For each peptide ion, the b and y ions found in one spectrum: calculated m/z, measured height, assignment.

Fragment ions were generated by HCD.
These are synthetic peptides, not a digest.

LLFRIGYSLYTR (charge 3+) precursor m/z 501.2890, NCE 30
175.1190 36 y1
220.1186 4 y3++
227.1754 42 b2
276.1666 21 y2
276.6606 3 y4++
439.2299 111 y3
475.7766 2 b8++
530.3449 12 b4
552.3140 48 y4
564.8116 31 y9++
638.3458 999 y10++
639.3461 125 y5
694.8879 428 y11++
700.4504 27 b6
802.4094 12 y6
859.4308 23 y7
863.5138 22 b7
950.5458 29 b8
972.5149 26 y8

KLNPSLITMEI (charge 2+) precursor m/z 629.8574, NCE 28
132.1019 705 y1
261.1445 259 y2
356.2292 107 b3
434.2686 232 b8++
564.3101 116 b10++
653.3981 267 b6
766.4822 733 b7
867.5298 999 b8
998.5703 779 b9
1127.6129 657 b10

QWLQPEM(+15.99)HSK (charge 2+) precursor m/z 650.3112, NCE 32
147.1128 177 y1
234.1448 50 y2
315.1452 217 b2
371.2037 72 y3
428.2292 79 b3
518.2391 77 y4
744.3345 999 y6
985.4772 203 y8

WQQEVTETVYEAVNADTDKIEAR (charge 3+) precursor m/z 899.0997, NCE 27
175.1190 37 y1
246.1561 117 y2
315.1452 528 b2
375.1987 73 y3
416.7298 29 y7++
443.2037 153 b3
566.7833 31 y10++
572.2463 75 b4
616.3777 39 y5
651.8361 25 y12++
671.3148 128 b5
716.3574 62 y13++
797.8890 212 y14++
832.4523 91 y7
847.4232 106 y15++
897.9471 220 y16++
947.4792 109 y8
962.4683 221 y17++
1012.9922 748 y18++
1018.5164 77 y9
1062.5264 370 y19++
1127.0477 368 y20++
1132.5593 223 y10
1191.0770 999 y21++
1231.6277 92 y11
1255.1063 38 y22++
1302.6648 99 y12
1431.7074 37 y13
1594.7708 39 y14

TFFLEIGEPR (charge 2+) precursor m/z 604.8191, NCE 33
175.1190 69 y1
249.1234 879 b2
272.1717 558 y2
396.1918 353 b3
401.2143 64 y3
407.2269 17 y7++
458.2358 630 y4
509.2758 55 b4
554.2953 10 y9++
571.3198 651 y5
638.3184 33 b5
700.3624 920 y6
808.4240 7 b7
813.4465 727 y7
960.5149 999 y8
1107.5834 16 y9

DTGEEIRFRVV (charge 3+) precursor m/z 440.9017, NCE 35
118.0863 20 y1
217.0819 54 b2
217.1547 14 y2
338.7163 19 y5++
373.2558 13 y3
395.2583 169 y6++
459.7796 121 y7++
520.3242 45 y4
524.3009 148 y8++
552.8116 999 y9++
603.3355 77 y10++

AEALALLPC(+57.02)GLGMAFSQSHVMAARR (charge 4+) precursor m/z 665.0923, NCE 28
175.1190 12 y1
201.0870 126 b2
272.1241 157 b3
385.2082 54 b4
454.2349 6 y12+++
456.2453 92 b5
497.9151 14 y13+++
516.9222 16 y14+++
528.2800 7 y9++
569.3293 138 b6
571.7960 39 y10++
604.3348 7 y5
626.9677 11 y17+++
645.3302 86 y11++
659.3185 999 y18+++
680.8488 116 y12++
682.4134 67 b7
697.0132 231 y19+++
746.3690 50 y13++
758.3870 14 y21+++
774.8798 264 y14++
831.4218 33 y15++
859.9325 106 y16++
939.9478 59 y17++
988.4742 371 y18++
996.5182 18 b10
1045.0162 29 y19++
1101.5582 10 y20++

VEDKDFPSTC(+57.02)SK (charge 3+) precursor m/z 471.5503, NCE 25
147.1128 16 y1
229.1183 256 b2
234.1448 43 y2
340.1576 627 y6++
367.6714 77 b6++
394.1755 81 y3
416.1978 69 b7++
459.7138 19 b8++
495.2232 201 y4
535.2527 135 y9++
582.2552 532 y5
587.2672 94 b5
592.7662 780 y10++
657.2875 999 y11++
679.3079 581 y6
734.3356 387 b6
826.3763 83 y7
941.4033 98 y8

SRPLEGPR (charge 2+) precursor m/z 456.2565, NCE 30
175.1190 780 y1
244.1404 300 b2
272.1717 334 y2
329.1932 561 y3
334.6899 352 y6++
341.1932 198 b3
583.3198 587 b5
668.3726 999 y6